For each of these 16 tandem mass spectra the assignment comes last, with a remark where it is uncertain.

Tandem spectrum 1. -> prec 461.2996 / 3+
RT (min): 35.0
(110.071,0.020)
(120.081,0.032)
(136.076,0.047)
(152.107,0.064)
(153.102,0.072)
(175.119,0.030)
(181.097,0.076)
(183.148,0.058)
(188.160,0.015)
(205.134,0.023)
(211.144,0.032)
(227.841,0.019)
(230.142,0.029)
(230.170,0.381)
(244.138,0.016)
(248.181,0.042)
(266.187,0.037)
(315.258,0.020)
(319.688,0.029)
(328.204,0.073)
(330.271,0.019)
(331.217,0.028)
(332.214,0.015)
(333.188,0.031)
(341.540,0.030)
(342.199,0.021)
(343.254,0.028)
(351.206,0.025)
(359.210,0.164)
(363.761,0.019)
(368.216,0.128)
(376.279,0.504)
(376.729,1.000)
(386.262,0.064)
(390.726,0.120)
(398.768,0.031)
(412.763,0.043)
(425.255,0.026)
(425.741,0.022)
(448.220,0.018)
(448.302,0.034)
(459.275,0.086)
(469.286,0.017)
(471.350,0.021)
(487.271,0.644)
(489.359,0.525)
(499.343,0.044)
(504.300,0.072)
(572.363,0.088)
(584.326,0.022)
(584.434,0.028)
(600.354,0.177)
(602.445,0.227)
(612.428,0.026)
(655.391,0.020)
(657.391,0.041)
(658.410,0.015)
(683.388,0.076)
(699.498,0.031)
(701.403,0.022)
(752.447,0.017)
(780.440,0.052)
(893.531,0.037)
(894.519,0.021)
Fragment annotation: 376.279 y1 +K[TMT6plex], 489.359 y2 +L, 602.445 y3 +L, 699.498 y4 +P, 359.210 b1 +[TMT6plex]-E, 683.388 b4 +PLN, 780.440 b5 +P, 893.531 b6 +L, 471.350 y2-H2O, 584.434 y3-H2O, 398.768 y5-NH3++, 331.217 a1, 752.447 a5, 230.170 intact tag
Possible identities:
#1 [TMT6plex]-EPLNPLLK[TMT6plex] - very strong, 99%
Calculated mass: 1380.8746 Da
Backbone bonds with an ion: 5 of 7

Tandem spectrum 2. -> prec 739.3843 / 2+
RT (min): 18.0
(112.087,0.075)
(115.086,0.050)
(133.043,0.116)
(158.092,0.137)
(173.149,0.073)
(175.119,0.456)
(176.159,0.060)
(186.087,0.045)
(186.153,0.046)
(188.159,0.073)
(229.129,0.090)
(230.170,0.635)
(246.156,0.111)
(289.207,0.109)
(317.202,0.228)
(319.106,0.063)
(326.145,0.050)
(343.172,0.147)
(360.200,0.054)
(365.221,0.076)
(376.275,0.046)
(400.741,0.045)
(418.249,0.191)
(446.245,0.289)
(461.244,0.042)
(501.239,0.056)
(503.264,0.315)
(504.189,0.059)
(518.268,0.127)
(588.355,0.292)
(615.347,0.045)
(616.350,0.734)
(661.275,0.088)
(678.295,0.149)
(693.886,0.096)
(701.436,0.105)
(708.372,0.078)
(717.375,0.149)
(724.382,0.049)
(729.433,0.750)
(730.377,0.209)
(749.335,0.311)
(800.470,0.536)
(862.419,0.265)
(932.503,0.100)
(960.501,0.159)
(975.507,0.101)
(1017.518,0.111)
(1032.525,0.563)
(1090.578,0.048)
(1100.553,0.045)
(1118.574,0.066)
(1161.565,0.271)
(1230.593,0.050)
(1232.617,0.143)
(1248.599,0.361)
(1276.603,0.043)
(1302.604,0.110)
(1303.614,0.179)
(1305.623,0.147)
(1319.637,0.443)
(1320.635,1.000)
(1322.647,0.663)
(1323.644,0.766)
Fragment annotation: 175.119 y1 +R, 246.156 y2 +A, 360.200 y3 +N, 461.244 y4 +T, 518.268 y5 +G, 678.295 y6 +C[Carbamidomethyl], 749.335 y7 +A, 862.419 y8 +L, 975.507 y9 +L, 1032.525 y10 +G, 1161.565 y11 +E, 317.202 b1 +[TMT6plex]-S, 446.245 b2 +E, 503.264 b3 +G, 616.350 b4 +L, 729.433 b5 +L, 800.470 b6 +A, 960.501 b7 +C[Carbamidomethyl], 1017.518 b8 +G, 1118.574 b9 +T, 1232.617 b10 +N, 158.092 y1-NH3, 229.129 y2-NH3, 343.172 y3-NH3, 501.239 y5-NH3, 661.275 y6-NH3, 1100.553 b9-H2O, 289.207 a1, 418.249 a2, 588.355 a4, 701.436 a5, 932.503 a7, 1090.578 a9, 730.377 parent-H2O++, 186.087 int(NA), 319.106 int(C[Carbamidomethyl]GT), 112.087 immonium R-NH3, 133.043 immonium C(cam), 230.170 intact tag
Possible identities:
#1 [TMT6plex]-SEGLLAC[Carbamidomethyl]GTNAR - very strong, 99%
Calculated mass: 1476.7558 Da
Backbone bonds with an ion: 11 of 11

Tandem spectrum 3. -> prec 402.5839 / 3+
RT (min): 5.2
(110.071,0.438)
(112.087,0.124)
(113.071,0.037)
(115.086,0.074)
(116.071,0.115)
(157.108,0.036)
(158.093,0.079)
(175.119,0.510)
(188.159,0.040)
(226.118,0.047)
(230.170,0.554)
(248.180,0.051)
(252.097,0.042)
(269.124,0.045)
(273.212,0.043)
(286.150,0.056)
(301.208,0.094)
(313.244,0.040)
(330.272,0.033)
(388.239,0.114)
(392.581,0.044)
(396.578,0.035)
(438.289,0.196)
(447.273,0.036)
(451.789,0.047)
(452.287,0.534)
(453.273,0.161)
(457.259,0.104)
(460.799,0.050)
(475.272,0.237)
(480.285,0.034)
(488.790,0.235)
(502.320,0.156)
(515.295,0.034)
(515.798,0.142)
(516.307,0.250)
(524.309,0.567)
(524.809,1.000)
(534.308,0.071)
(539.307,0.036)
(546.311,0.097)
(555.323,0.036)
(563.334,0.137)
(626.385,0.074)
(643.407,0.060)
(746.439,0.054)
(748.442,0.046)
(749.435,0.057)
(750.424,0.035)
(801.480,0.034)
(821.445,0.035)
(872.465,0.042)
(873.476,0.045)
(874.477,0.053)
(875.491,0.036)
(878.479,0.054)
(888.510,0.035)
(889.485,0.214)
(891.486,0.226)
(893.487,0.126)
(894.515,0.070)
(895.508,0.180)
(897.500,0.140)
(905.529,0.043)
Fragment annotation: 175.119 y1 +R, 905.529 y6, 453.273 y6++, 301.208 b1 +[TMT6plex]-A, 388.239 b2 +S, 475.272 b3 +S, 546.311 b4 +A, 452.287 b5++ +K[TMT6plex], 157.108 y1-H2O, 158.093 y1-NH3, 286.150 y2-NH3, 643.407 y3-NH3, 801.480 y5-NH3, 888.510 y6-NH3, 457.259 b3-H2O, 273.212 a1, 447.273 a3, 396.578 parent-H2O+++, 112.087 immonium R-NH3, 230.170 intact tag
Possible identities:
#1 [TMT6plex]-ASSAK[TMT6plex]QR - very strong, 99%
Calculated mass: 1204.7294 Da
Backbone bonds with an ion: 6 of 6

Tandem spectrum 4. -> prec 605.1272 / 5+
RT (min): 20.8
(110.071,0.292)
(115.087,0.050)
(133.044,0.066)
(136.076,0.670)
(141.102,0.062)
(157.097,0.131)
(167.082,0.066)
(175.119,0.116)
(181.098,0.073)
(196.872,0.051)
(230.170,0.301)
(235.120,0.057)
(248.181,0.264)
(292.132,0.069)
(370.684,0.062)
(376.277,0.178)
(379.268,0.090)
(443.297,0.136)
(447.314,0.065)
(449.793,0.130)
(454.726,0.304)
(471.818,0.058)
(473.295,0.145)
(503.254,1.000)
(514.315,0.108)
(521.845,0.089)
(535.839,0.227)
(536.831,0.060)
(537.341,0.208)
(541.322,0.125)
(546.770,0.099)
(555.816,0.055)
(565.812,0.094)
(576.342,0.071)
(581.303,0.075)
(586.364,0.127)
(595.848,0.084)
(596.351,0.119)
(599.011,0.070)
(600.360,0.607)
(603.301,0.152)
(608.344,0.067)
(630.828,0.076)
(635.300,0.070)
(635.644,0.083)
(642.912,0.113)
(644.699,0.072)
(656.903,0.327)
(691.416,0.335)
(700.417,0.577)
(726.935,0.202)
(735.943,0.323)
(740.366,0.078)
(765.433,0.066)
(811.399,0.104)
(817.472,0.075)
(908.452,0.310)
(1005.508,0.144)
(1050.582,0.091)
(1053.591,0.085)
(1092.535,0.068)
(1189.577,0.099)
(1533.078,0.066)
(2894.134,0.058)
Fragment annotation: 175.119 y1 +R, 603.301 y5, 740.366 y6 +H, 370.684 y6++, 811.399 y7 +A, 908.452 y8 +P, 454.726 y8++, 1005.508 y9 +P, 503.254 y9++, 1092.535 y10 +S, 546.770 y10++, 1189.577 y11 +P, 379.268 b3++ +[TMT6plex]-GK[TMT6plex]I, 443.297 b4++ +Q, 471.818 b5++ +G, 535.839 b6++ +Q, 600.360 b7++ +E, 656.903 b8++ +L, 700.417 b9++ +S, 735.943 b10++ +A, 817.472 b11++ +Y, 691.416 b9-H2O++, 726.935 b10-H2O++, 110.071 immonium H, 136.076 immonium Y, 230.170 intact tag
Possible identities:
#1 [TMT6plex]-GK[TMT6plex]IQGQELSAYQAPSPPAHSGFHR - very strong, 99%
Calculated mass: 3020.5986 Da
Backbone bonds with an ion: 17 of 23

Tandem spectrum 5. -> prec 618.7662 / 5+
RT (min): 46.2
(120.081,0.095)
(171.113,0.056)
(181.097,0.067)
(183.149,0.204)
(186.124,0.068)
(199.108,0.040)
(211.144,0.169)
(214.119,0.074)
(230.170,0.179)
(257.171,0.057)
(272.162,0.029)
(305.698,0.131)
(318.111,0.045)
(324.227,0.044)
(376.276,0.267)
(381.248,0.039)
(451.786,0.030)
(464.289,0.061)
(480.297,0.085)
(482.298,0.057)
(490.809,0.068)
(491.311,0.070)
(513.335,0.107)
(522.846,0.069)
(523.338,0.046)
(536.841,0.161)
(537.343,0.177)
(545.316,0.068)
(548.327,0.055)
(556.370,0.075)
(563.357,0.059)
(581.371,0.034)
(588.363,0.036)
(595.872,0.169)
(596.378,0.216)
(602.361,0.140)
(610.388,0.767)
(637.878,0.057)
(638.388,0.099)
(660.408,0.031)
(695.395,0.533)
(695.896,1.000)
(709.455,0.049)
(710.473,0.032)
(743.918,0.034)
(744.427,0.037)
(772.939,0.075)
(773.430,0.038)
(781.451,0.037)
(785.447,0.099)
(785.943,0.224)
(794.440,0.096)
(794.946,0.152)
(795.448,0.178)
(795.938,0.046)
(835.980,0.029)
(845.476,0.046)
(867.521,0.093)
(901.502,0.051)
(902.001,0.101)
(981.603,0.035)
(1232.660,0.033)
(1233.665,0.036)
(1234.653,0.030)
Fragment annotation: 376.276 y1 +K[TMT6plex], 513.335 y2 +H, 257.171 y2++, 610.388 y3 +P, 305.698 y3++, 709.455 y4 +V, 867.521 y6 +GT, 490.809 y7++ +L, 595.872 y9++ +PL, 545.316 b3 +[TMT6plex]-SLD, 451.786 b4++ +K[TMT6plex], 480.297 b5++ +G, 536.841 b6++ +I, 602.361 b7++ +M, 637.878 b8++ +A, 695.395 b9++ +D, 743.918 b10++ +P, 794.440 b11++ +T, 482.298 y7-NH3++, 785.447 b11-H2O++, 785.943 b11-NH3++, 171.113 int(GI), 181.097 int(PT-H2O), 183.149 int(PL-CO), 186.124 int(VN-CO), 199.108 int(PT), 211.144 int(PL), 214.119 int(VN), 272.162 int(LGT), 318.111 int(MAD), 324.227 int(PLL), 381.248 int(PLLG), 230.170 intact tag, 491.311 y7++ isotope, 537.343 b6++ isotope, 596.378 y9++ isotope, 794.946 b11++ isotope, 795.448 b11++ 2nd isotope
Possible identities:
#1 [TMT6plex]-SLDK[TMT6plex]GIMADPTVNVPLLGTVPHK[TMT6plex] - very strong, 99%
Calculated mass: 3088.7927 Da
Backbone bonds with an ion: 16 of 22

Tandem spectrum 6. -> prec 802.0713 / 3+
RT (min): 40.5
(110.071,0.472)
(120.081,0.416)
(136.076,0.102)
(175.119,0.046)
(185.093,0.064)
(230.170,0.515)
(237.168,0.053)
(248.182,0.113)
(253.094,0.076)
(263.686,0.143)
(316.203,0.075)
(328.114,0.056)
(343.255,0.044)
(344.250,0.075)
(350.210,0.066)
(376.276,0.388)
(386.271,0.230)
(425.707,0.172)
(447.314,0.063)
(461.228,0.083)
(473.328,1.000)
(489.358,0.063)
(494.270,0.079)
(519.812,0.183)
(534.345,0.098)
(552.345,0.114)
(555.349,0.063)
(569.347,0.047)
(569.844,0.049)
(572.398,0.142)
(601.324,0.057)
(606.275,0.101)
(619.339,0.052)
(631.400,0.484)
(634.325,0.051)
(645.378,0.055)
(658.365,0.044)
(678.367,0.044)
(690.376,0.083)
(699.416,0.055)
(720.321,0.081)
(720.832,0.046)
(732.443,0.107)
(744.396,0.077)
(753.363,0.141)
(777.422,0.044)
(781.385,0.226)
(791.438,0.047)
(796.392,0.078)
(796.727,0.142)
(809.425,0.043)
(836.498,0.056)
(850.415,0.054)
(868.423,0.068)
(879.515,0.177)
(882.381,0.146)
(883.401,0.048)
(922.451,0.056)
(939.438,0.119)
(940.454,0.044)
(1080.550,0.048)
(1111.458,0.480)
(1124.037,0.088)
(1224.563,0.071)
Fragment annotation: 376.276 y1 +K[TMT6plex], 447.314 y2 +A, 534.345 y3 +S, 631.400 y4 +P, 316.203 y4++, 732.443 y5 +T, 879.515 y6 +F, 606.275 b3 +[TMT6plex]-DTC[Carbamidomethyl], 882.381 b5 +FE, 1111.458 b8 +GGD, 796.392 parent-NH3+++, 120.081 immonium F, 230.170 intact tag, 796.727 parent-NH3+++ isotope
Possible identities:
#1 [TMT6plex]-DTC[Carbamidomethyl]FEGGDITTVFTPSAK[TMT6plex] - very strong, 99%
Calculated mass: 2403.2034 Da
Backbone bonds with an ion: 9 of 17

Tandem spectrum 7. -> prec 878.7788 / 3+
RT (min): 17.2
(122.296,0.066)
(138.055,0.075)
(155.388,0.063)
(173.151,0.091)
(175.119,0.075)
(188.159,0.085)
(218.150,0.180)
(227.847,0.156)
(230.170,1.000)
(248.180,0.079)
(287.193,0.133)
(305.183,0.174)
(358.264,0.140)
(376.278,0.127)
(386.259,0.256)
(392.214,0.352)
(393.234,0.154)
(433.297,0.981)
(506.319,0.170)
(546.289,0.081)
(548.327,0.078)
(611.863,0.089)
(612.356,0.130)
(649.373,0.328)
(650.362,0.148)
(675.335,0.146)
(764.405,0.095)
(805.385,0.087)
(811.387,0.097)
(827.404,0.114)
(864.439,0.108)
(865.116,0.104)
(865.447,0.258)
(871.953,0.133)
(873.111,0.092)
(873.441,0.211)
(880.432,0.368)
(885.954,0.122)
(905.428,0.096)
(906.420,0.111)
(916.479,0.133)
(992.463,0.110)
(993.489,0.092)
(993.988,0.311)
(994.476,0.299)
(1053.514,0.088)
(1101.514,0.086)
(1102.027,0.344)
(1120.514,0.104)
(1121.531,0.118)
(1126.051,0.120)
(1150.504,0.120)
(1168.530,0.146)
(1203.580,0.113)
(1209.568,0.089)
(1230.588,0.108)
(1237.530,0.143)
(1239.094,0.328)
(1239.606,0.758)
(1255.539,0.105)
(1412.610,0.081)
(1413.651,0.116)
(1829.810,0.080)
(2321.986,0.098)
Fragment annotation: 376.278 y1 +K[TMT6plex], 433.297 y2 +G, 548.327 y3 +D, 649.373 y4 +T, 764.405 y5 +D, 865.447 y6 +T, 611.863 y7++ +K[TMT6plex], 287.193 b1 +[TMT6plex]-G, 386.259 b2 +V, 546.289 b3 +C[Carbamidomethyl], 675.335 b4 +E, 905.428 b6 +ET, 992.463 b7 +S, 1120.514 b9 +GA, 1412.610 b11 +YE, 993.489 b14++ +K[TMT6plex]TD, 1101.514 b16++ +TD, 1121.531 b17-NH3++, 358.264 a2, 873.111 parent-NH3+++, 230.170 intact tag, 873.441 parent-NH3+++ isotope
Possible identities:
#1 [TMT6plex]-GVC[Carbamidomethyl]EETSGAYEK[TMT6plex]TDTDGK[TMT6plex] - very strong, 99%
Calculated mass: 2633.3099 Da
Backbone bonds with an ion: 14 of 17

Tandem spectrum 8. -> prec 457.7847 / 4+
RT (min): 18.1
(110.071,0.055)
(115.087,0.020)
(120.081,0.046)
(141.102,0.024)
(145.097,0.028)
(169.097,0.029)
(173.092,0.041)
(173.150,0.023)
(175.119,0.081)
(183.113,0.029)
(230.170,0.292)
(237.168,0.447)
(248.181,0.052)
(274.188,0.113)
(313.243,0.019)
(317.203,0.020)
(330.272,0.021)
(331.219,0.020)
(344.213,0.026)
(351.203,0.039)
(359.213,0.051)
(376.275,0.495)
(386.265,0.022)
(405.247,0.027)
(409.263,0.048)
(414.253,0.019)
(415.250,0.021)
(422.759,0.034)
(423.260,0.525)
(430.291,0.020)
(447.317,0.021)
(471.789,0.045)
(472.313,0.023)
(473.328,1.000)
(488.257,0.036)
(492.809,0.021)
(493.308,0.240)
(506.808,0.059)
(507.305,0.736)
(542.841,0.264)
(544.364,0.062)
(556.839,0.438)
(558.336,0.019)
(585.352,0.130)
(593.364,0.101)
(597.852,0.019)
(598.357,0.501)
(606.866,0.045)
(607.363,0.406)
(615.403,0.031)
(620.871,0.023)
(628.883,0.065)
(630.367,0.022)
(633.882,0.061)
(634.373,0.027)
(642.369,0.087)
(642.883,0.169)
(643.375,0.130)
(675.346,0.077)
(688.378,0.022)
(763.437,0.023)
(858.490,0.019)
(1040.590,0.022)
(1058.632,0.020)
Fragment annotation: 376.275 y1 +K[TMT6plex], 473.328 y2 +P, 237.168 y2++, 544.364 y3 +A, 615.403 y4 +A, 359.213 b1 +[TMT6plex]-E, 488.257 b2 +E, 423.260 b3++ +K[TMT6plex], 471.789 b4++ +P, 507.305 b5++ +A, 556.839 b6++ +V, 607.363 b7++ +T, 642.883 b8++ +A, 414.253 b3-H2O++, 598.357 b7-H2O++, 633.882 b8-H2O++, 634.373 b8-NH3++, 331.219 a1, 141.102 int(PA-CO), 145.097 int(TA-CO), 169.097 int(PA), 173.092 int(TA), 230.170 intact tag
Possible identities:
#1 [TMT6plex]-EEK[TMT6plex]PAVTAAPK[TMT6plex] - very strong, 99%
Calculated mass: 1827.1074 Da
Backbone bonds with an ion: 10 of 10

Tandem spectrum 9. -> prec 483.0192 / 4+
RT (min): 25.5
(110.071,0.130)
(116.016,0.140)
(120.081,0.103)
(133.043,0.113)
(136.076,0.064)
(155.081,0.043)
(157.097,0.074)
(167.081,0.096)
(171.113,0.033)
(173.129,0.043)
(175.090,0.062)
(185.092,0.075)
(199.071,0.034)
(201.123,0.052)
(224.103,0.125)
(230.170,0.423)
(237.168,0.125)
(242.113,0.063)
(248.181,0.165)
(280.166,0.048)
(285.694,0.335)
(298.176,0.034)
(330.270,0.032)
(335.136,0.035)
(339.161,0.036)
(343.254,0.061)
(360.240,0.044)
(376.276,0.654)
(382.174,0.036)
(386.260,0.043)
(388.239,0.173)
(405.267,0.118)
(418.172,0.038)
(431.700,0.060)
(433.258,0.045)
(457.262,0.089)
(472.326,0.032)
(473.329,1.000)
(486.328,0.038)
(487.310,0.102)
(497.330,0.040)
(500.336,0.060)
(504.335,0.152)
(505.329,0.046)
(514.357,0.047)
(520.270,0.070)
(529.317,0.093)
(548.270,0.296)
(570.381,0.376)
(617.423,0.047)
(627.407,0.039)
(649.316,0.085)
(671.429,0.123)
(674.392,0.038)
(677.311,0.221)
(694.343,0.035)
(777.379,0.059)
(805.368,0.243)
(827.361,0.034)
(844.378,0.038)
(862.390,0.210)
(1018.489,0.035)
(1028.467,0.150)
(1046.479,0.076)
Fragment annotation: 376.276 y1 +K[TMT6plex], 473.329 y2 +P, 237.168 y2++, 570.381 y3 +P, 285.694 y3++, 671.429 y4 +T, 388.239 b2 +[TMT6plex]-GT, 548.270 b3 +C[Carbamidomethyl], 677.311 b4 +E, 805.368 b5 +Q, 862.390 b6 +G, 1046.479 b8 +PS, 844.378 b6-H2O, 1028.467 b8-H2O, 360.240 a2, 520.270 a3, 649.316 a4, 777.379 a5, 1018.489 a8, 155.081 int(GP), 157.097 int(PS-CO), 167.081 int(PS-H2O), 173.129 int(SI-CO), 185.092 int(PS), 201.123 int(SI), 224.103 int(GPS-H2O), 242.113 int(GPS), 280.166 int(PSI-H2O), 298.176 int(PSI), 133.043 immonium C(cam), 230.170 intact tag
Possible identities:
#1 [TMT6plex]-GTC[Carbamidomethyl]EQGPSIVTPPK[TMT6plex] - very strong, 99%
Calculated mass: 1928.0443 Da
Backbone bonds with an ion: 10 of 13

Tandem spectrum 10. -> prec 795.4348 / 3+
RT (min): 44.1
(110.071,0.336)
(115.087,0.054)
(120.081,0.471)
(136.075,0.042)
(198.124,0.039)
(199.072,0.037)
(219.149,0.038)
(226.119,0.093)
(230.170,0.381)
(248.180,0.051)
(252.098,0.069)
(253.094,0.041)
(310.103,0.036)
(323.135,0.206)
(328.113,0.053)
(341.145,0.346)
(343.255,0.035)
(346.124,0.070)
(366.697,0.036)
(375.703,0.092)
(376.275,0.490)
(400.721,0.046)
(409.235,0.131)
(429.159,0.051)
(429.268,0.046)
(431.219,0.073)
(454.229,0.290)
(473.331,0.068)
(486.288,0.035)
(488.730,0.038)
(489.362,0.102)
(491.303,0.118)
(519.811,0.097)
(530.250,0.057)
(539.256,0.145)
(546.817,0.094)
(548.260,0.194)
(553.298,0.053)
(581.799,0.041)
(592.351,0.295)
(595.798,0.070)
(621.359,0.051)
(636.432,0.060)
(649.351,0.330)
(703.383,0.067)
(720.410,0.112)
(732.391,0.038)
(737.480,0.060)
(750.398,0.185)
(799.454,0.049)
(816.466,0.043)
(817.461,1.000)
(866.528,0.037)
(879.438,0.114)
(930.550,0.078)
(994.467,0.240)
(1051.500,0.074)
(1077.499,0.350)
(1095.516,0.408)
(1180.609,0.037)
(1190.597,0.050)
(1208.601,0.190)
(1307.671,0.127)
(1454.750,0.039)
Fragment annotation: none made
Possible identities: unidentified

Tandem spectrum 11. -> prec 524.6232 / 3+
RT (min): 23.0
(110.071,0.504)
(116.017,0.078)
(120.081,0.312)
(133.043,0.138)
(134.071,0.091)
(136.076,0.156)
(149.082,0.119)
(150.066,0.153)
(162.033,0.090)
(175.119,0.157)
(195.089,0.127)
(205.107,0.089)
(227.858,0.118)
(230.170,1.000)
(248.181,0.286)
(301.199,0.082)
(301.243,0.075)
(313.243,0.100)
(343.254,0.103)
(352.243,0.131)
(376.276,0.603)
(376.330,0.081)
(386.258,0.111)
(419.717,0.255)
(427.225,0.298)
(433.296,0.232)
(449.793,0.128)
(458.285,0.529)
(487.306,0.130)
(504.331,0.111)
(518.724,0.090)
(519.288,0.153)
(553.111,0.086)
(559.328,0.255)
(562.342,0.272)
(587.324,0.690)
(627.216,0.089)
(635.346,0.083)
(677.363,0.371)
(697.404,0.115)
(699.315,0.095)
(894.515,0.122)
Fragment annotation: none made
Possible identities: no reliable match

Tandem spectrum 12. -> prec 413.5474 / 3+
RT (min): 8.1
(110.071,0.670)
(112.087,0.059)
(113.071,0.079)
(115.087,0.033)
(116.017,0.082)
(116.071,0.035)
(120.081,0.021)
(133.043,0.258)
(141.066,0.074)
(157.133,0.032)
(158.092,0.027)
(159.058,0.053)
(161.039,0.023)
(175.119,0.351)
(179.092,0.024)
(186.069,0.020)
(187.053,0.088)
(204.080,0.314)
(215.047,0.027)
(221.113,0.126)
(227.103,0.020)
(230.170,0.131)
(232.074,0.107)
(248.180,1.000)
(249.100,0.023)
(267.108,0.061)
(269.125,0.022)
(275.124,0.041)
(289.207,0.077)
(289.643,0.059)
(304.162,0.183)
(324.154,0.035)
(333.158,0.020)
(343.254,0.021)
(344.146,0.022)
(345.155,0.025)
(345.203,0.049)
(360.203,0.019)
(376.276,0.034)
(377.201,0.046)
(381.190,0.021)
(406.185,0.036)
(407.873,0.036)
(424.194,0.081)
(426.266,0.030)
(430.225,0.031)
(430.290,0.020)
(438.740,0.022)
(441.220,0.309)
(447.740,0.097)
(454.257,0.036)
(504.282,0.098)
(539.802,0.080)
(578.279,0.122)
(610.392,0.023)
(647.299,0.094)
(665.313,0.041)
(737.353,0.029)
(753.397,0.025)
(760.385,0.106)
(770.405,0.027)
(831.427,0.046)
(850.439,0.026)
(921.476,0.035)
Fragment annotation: none made
Possible identities: unknown

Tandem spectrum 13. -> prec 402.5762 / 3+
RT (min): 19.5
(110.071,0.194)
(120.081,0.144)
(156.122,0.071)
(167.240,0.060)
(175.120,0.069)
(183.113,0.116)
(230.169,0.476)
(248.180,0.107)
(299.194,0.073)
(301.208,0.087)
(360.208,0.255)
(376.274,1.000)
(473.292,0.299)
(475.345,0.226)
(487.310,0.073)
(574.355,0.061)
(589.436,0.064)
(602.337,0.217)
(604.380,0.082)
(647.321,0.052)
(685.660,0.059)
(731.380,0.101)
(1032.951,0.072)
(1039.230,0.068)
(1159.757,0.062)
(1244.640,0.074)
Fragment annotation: 376.274 y1 +K[TMT6plex], 475.345 y2 +V, 604.380 y3 +E, 301.208 b1 +[TMT6plex]-A, 473.292 b3 +AT, 602.337 b4 +E, 731.380 b5 +E, 230.169 intact tag
Possible identities:
#1 [TMT6plex]-AATEEVK[TMT6plex] - strong, 85%
Calculated mass: 1204.7069 Da
Backbone bonds with an ion: 5 of 6

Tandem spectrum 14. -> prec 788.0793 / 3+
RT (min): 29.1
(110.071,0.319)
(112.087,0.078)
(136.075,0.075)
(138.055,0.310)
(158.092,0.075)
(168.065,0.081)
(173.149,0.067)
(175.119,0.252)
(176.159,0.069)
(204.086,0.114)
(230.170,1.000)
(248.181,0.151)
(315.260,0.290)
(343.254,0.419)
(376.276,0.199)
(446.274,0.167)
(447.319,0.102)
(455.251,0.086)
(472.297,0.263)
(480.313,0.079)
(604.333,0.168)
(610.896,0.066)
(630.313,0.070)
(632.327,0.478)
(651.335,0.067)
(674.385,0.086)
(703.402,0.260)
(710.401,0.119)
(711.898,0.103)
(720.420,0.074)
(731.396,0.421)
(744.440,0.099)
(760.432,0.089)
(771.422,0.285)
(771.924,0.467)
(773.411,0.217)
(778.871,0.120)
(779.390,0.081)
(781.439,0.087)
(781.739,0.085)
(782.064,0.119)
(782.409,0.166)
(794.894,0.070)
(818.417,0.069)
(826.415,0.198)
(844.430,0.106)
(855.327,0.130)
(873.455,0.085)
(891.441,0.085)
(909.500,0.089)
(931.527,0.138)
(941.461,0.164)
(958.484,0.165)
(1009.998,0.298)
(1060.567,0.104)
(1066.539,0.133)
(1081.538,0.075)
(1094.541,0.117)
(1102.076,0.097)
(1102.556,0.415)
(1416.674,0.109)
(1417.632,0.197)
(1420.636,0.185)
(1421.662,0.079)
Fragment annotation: none made
Possible identities: unidentified

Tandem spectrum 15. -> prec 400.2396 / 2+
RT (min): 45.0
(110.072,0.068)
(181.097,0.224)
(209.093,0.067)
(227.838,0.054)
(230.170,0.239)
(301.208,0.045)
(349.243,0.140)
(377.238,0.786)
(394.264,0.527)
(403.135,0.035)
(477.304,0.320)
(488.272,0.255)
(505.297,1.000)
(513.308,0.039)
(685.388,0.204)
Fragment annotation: none made
Possible identities: unassigned

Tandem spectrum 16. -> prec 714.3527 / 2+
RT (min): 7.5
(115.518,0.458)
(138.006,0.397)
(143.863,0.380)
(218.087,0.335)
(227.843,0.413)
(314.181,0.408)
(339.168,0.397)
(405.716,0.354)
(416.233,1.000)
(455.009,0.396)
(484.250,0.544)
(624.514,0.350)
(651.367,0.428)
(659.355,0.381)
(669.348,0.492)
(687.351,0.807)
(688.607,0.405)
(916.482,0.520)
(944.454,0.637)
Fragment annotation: none made
Possible identities: not identified

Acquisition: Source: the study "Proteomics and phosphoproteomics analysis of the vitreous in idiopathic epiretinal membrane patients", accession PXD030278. The sample was obtained from Homo sapiens. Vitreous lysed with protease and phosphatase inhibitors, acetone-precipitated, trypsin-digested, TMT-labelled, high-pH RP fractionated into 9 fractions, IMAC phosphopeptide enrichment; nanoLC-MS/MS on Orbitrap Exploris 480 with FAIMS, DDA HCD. The sample: material: vitreous humor. Proteins were proteolysed with trypsin. Precursors were fragmented using HCD; instrument: Orbitrap Exploris 480.